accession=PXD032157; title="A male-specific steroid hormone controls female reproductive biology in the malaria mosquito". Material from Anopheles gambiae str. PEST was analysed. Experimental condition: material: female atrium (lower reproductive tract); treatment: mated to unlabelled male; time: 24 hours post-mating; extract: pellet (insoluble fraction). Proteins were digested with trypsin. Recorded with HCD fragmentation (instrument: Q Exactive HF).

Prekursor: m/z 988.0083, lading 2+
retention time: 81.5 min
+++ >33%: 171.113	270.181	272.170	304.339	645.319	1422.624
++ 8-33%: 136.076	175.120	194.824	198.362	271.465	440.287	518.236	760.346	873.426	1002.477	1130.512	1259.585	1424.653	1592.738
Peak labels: 175.120 = y1 | 272.170 = y2 | 645.319 = y5 | 760.346 = y6 | 873.426 = y7 | 1002.477 = y8 | 1130.512 = y9 | 1259.585 = y10 | 1422.624 = y11 | 1592.738 = y13 | 171.113 = b2 | 270.181 = b3 | 440.287 = b5 | 136.076 = immonium Y
Peptide call: GLVLGLYEQEIDTE(me)EPR
Confidence: 45%
Runners-up: GLVLGLYEQEIDTEE(me)PR - 45%
Too few site-determining ions to place the modification firmly.
Observed mass: 1974.002 Da